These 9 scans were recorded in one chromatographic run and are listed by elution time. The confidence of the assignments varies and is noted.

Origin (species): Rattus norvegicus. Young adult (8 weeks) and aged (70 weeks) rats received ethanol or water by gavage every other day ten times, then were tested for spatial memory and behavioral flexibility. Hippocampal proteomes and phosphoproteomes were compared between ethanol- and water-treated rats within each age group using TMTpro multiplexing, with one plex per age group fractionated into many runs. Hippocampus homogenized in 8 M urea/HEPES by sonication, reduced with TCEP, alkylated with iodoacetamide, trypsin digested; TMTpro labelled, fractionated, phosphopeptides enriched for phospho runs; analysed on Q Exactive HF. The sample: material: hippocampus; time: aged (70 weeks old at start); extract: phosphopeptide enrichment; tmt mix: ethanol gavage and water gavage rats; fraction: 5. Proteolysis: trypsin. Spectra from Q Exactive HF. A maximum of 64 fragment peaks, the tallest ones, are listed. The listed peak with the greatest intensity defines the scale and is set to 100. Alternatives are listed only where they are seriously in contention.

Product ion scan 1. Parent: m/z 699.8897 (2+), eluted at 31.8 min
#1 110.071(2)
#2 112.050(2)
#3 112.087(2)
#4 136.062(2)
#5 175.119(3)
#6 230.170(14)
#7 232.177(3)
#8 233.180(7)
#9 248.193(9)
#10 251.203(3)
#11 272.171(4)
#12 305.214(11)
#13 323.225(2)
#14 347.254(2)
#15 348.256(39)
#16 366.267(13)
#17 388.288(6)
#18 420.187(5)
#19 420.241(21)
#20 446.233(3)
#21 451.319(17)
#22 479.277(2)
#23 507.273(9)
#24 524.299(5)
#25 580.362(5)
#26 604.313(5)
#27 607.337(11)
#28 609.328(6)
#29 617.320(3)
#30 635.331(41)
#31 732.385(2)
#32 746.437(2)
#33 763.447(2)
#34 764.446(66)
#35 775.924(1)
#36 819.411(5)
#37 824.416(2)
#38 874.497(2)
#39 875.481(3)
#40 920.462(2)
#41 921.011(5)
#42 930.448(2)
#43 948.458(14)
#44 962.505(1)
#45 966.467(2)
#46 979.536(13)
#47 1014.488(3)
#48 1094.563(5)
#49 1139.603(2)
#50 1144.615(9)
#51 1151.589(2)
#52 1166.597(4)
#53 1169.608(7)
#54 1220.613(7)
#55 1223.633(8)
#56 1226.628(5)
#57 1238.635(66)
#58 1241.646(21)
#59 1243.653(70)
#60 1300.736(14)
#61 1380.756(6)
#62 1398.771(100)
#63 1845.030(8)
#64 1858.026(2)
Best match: (tmtpro)-DSQPSEK(tmtpro) (very strong, 99%)
Peak annotations: whole tag (305.214), b1 (420.241), y1 (451.319), a2 (479.277), b2 (507.273), y2 (580.362), a3 (607.337), b3-18 (617.320), b3 (635.331), b4 (732.385), y4-18 (746.437), y4 (764.446), b5 (819.411), y5-18 (874.497), y5-17 (875.481), a6 (920.462), b6-18 (930.448), b6 (948.458), y6-17 (962.505), y6 (979.536), precursor (1398.771)

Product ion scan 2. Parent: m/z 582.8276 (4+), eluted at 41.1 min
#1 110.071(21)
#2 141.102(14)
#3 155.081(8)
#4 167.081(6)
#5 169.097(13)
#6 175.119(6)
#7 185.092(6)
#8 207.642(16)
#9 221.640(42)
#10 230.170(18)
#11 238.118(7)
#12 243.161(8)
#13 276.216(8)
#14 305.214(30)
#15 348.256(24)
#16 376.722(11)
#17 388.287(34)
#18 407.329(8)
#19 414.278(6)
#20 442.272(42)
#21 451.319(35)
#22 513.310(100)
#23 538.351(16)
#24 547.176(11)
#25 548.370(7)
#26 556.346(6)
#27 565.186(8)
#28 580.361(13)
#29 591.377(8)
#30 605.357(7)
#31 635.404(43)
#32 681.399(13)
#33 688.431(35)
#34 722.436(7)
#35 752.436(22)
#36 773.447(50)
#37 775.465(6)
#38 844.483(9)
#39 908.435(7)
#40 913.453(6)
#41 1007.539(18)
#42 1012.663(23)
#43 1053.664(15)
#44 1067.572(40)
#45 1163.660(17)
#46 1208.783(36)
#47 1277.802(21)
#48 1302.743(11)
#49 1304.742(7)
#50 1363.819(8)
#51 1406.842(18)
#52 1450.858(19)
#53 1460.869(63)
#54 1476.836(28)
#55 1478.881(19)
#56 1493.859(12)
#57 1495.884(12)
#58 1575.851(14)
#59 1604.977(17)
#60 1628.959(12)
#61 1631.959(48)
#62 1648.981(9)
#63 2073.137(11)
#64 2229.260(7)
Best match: (tmtpro)-HAAPAPSAK(tmtpro)S(ph)SPSK(tmtpro) (weak, 50%) or (tmtpro)-HAAPAPS(ph)AK(tmtpro)SSPSK(tmtpro) (weak, 40%) or (tmtpro)-HAAPAPSAK(tmtpro)SS(ph)PSK(tmtpro) (very weak, 5%)
Localization is not certain.
Peak annotations, assuming the first: imm(H) (110.071), b1(2+) (221.640), whole tag (305.214), b5(2+) (376.722), a1 (414.278), b1 (442.272), y1 (451.319), b2 (513.310), y2 (538.351), a3 (556.346), internal-SAK(tmtpro) (591.377), y3 (635.404), b4 (681.399), internal-PSAK(tmtpro) (688.431), y4 (722.436), b5 (752.436), y10-98(2+) (775.465), y9-98 (1478.881)

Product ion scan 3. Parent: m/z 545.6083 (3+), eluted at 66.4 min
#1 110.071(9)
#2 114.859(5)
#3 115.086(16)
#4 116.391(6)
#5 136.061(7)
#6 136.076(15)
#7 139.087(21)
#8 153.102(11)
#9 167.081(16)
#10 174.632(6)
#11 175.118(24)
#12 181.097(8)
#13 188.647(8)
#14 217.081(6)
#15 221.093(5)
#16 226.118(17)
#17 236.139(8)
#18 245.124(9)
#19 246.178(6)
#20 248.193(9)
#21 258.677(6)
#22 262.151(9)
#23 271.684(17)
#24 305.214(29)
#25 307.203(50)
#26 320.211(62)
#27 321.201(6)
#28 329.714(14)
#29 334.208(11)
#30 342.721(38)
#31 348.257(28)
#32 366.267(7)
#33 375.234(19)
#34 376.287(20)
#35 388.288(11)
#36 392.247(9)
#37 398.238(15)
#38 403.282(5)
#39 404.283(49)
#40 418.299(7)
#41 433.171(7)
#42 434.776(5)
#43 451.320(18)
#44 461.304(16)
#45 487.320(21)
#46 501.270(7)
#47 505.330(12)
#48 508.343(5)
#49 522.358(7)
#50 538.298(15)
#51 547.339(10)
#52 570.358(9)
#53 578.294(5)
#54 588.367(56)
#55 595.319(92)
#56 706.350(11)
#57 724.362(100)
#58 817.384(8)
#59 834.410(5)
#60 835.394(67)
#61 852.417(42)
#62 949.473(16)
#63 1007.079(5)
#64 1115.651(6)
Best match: (tmtpro)-VTT(ph)PQEGYISR (strong, 95%)
Peak annotations: imm(Y) (136.076), y1 (175.118), internal-GY (221.093), internal-PQ (226.118), y2-17 (245.124), y2 (262.151), whole tag (305.214), y3 (375.234), a1 (376.287), b1 (404.283), b2-18 (487.320), b2 (505.330), y4 (538.298), y5-17 (578.294), b3-98 (588.367), y5 (595.319), y6-18 (706.350), y6 (724.362), y7-18 (834.410), y7-17 (835.394), y7 (852.417), y8 (949.473)

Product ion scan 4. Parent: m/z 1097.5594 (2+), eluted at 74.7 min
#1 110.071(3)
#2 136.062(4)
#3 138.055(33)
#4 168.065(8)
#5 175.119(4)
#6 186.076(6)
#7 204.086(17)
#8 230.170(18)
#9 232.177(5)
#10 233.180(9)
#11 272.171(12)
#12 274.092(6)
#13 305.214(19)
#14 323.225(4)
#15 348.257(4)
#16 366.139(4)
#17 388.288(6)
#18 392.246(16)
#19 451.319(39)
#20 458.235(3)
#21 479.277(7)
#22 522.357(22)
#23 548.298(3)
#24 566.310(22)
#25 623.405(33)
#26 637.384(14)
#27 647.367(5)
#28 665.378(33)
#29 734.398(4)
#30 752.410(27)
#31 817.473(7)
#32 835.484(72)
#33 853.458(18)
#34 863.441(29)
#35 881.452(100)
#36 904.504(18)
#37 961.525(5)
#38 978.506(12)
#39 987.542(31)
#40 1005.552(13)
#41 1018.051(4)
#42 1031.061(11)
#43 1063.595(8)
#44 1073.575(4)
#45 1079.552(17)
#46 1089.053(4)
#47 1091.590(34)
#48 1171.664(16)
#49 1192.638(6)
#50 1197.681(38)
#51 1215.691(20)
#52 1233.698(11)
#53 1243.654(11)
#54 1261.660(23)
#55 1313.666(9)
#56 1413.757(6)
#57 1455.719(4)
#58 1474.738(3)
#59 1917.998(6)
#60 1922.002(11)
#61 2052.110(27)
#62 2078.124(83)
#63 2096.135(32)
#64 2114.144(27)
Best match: (tmtpro)-SSSVSEPLTS(ph)PDTAK(tmtpro) (very strong, 99%)
Peak annotations: whole tag (305.214), b1 (392.246), y1 (451.319), b2 (479.277), y2 (522.357), b3-18 (548.298), b3 (566.310), y3 (623.405), a4 (637.384), b4-18 (647.367), b4 (665.378), b5-18 (734.398), b5 (752.410), y5-18 (817.473), y5 (835.484), a6 (853.458), b6-18 (863.441), b6 (881.452), y6-98 (904.504), b7 (978.506), y7-98 (1005.552), a8 (1063.595), b8-18 (1073.575), precursor-17(2+) (1089.053), b8 (1091.590), b9 (1192.638), y9-98 (1215.691), b10-98 (1261.660), y9 (1313.666)

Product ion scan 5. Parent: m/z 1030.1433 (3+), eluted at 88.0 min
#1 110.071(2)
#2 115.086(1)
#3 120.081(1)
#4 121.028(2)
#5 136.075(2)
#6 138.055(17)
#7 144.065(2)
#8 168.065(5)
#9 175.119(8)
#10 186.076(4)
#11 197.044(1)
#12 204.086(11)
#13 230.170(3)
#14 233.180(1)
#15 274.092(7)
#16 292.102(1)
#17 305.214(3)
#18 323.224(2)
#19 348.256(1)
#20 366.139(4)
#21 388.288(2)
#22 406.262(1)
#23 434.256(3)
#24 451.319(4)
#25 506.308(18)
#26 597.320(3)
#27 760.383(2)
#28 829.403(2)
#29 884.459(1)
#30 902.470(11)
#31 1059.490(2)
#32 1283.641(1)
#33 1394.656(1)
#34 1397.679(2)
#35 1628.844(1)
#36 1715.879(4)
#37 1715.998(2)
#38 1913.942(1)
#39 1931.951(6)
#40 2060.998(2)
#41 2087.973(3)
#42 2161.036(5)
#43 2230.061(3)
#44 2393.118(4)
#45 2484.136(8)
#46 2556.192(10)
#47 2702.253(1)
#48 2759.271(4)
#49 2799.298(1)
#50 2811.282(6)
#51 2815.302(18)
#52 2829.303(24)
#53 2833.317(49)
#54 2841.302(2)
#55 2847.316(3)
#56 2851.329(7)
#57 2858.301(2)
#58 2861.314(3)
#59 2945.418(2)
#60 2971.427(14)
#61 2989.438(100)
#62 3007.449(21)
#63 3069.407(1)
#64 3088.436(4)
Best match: (tmtpro)-EYYS(ph)TESESLTNGGQRPPSDAFLR (moderate, 80%) or (tmtpro)-EYYST(ph)ESESLTNGGQRPPSDAFLR (very weak, 15%)
Localization is not certain.
Peak annotations, assuming the first: imm(F) (120.081), imm(Y) (136.075), y1 (175.119), whole tag (305.214), a1 (406.262), b1 (434.256), y4 (506.308), b2 (597.320), b3 (760.383), b4-98 (829.403), y8-18 (884.459), y8 (902.470), b6-98 (1059.490), y12-17 (1283.641), y13-17 (1397.679), y15 (1628.844), y16 (1715.879), y18-18 (1913.942), y18 (1931.951), y19 (2060.998), b21-98 (2556.192)

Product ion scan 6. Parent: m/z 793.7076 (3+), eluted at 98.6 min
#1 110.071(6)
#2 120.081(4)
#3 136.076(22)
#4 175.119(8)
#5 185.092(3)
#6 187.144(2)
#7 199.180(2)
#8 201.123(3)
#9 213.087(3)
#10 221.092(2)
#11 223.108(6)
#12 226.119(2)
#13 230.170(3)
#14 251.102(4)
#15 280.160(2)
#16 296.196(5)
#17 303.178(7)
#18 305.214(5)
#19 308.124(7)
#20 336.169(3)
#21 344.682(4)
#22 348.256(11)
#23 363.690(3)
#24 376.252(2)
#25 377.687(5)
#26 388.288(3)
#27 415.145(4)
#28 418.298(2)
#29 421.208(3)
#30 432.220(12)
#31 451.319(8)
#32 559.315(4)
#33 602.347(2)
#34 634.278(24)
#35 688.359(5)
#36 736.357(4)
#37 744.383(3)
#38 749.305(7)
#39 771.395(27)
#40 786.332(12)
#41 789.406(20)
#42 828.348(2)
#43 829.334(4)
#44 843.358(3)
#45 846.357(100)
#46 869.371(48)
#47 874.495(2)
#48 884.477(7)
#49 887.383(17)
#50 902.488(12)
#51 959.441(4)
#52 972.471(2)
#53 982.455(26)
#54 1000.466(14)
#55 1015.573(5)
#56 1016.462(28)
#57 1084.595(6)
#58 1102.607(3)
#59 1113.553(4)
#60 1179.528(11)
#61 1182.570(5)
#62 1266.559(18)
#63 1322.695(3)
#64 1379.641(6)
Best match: (tmtpro)-AS(ph)NETLISYGIPDSDEQR (very strong, 99%)
Peak annotations: imm(Y) (136.076), y1 (175.119), internal-PD-28 (185.092), internal-IS (201.123), internal-PD (213.087), internal-YG (221.092), internal-SY-28 (223.108), internal-SY (251.102), y2 (303.178), whole tag (305.214), internal-SYG (308.124), a1 (348.256), b1 (376.252), internal-PDSD (415.145), internal-ISYG (421.208), y3 (432.220), b3-98 (559.315), y5 (634.278), b4-98 (688.359), y6 (749.305), b4 (786.332), b5-98 (789.406), y7-18 (828.348), y7-17 (829.334), y7 (846.357), b5-18 (869.371), b5 (887.383), b6-98 (902.488), y8 (959.441), a6 (972.471), b6-18 (982.455), b6 (1000.466), b7-98 (1015.573), y9 (1016.462), b8-98 (1102.607), b7 (1113.553), y10 (1179.528), b8-18 (1182.570), y11 (1266.559), b10-98 (1322.695), y12 (1379.641)

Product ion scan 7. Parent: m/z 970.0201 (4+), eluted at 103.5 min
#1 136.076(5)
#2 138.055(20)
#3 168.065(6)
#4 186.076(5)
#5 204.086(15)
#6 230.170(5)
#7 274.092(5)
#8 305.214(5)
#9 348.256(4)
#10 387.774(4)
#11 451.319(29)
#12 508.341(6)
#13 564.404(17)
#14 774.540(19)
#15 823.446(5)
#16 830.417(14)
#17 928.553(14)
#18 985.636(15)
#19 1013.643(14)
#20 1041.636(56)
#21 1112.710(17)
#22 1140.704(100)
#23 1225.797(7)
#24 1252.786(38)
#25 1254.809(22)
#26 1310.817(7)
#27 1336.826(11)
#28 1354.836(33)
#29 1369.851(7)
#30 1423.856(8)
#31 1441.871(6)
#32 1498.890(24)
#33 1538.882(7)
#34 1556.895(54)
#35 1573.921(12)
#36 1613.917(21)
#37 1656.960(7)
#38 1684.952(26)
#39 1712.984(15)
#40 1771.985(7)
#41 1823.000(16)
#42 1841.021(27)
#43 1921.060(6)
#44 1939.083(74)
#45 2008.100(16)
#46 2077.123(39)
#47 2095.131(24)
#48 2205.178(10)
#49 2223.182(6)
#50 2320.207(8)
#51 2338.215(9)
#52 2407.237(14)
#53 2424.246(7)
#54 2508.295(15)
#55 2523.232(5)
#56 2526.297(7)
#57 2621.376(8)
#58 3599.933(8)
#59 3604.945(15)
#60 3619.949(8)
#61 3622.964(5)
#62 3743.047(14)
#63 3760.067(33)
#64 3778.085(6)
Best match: (tmtpro)-RPTPATLVLTSDQSS(ph)PEVDEDRIPNPLLK(tmtpro) (very strong, 99%)
Peak annotations: whole tag (305.214), y4(2+) (387.774), y1 (451.319), y2 (564.404), y4 (774.540), b6 (928.553), y6 (985.636), a7 (1013.643), b7 (1041.636), a8 (1112.710), b8 (1140.704), y8 (1254.809), b10-18 (1336.826), b10 (1354.836), y9 (1369.851), b11-18 (1423.856), b11 (1441.871), y10 (1498.890), b12-18 (1538.882), b12 (1556.895), y11 (1613.917), a13 (1656.960), b13 (1684.952), y12 (1712.984), b14 (1771.985), b15-98 (1841.021), y14-18 (1921.060), y14 (1939.083), y15-98 (2008.100), y16-98 (2095.131), y17-98 (2223.182), y18-98 (2338.215), y19 (2523.232), y20-98 (2526.297)

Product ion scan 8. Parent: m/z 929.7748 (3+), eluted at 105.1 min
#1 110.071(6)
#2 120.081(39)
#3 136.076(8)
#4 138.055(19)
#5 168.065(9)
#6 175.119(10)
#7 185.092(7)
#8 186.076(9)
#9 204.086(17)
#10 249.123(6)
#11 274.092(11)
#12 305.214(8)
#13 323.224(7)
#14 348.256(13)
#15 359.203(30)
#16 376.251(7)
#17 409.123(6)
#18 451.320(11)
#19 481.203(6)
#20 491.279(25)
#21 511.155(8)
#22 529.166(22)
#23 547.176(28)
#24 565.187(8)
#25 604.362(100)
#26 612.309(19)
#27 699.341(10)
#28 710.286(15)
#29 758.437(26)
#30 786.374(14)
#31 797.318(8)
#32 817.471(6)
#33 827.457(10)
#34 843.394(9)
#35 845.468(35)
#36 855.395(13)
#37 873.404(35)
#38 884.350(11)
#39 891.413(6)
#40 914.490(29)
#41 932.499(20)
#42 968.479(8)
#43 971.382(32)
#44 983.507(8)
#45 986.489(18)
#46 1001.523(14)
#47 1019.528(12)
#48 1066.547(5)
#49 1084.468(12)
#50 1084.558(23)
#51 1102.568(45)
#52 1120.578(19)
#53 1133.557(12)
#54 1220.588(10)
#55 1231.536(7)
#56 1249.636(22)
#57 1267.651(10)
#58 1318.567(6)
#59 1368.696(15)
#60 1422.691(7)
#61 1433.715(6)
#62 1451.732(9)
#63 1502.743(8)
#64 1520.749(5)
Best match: (tmtpro)-ADLPGSSSTFTTSFISSSPSS(ph)PSR (strong, 90%) or (tmtpro)-ADLPGSSSTFTTSFISSSPS(ph)SPSR (very weak, 5%)
Localization is not certain.
Peak annotations, assuming the first: imm(F) (120.081), y1 (175.119), internal-SP (185.092), internal-TF (249.123), whole tag (305.214), a1 (348.256), y3 (359.203), b1 (376.251), b2 (491.279), b3 (604.362), y6-98 (612.309), y7-98 (699.341), y6 (710.286), b5 (758.437), y8-98 (786.374), y7 (797.318), a6 (817.471), b6-18 (827.457), b6 (845.468), y9-98 (873.404), y8 (884.350), b7-18 (914.490), b7 (932.499), y9 (971.382), y10-98 (986.489), b8-18 (1001.523), b8 (1019.528), y10 (1084.468), b9-18 (1102.568), b9 (1120.578), y11-98 (1133.557), y12-98 (1220.588), y11 (1231.536), b10-18 (1249.636), b10 (1267.651), y12 (1318.567), b11 (1368.696), y14-98 (1422.691), b12-18 (1451.732)

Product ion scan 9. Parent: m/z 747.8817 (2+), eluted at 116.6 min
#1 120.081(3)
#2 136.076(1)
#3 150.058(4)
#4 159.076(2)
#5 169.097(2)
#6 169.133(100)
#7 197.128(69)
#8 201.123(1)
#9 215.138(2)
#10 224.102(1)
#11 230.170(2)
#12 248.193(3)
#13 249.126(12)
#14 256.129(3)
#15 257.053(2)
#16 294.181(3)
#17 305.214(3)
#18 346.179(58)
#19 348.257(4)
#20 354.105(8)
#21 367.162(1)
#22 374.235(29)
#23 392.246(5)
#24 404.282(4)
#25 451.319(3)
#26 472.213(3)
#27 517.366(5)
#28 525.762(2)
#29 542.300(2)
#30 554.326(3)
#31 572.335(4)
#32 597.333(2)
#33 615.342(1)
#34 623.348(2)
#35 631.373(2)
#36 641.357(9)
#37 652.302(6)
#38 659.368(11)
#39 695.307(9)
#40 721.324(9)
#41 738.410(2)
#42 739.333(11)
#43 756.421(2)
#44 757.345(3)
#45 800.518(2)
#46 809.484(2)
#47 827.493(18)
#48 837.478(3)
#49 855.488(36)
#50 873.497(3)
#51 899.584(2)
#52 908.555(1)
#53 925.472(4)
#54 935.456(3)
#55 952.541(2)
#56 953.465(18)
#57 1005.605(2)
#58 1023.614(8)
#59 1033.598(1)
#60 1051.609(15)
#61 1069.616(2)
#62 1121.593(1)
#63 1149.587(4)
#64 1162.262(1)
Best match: (tmtpro)-S(ph)PTSPVPVPVM (strong, 90%) or (tmtpro)-SPTS(ph)PVPVPVM (very weak, 5%)
Localization is not certain.
Peak annotations, assuming the first: y1 (150.058), y2 (249.126), internal-PVP (294.181), whole tag (305.214), y3 (346.179), b1 (472.213), y5 (542.300), b3-98 (572.335), b3-18 (652.302), b4-98 (659.368), b4-18 (739.333), b5-98 (756.421), b4 (757.345), b6-98 (855.488), a6 (925.472), b6-18 (935.456), b7-98 (952.541), b6 (953.465), b8-98 (1051.609), a8 (1121.593), b8 (1149.587)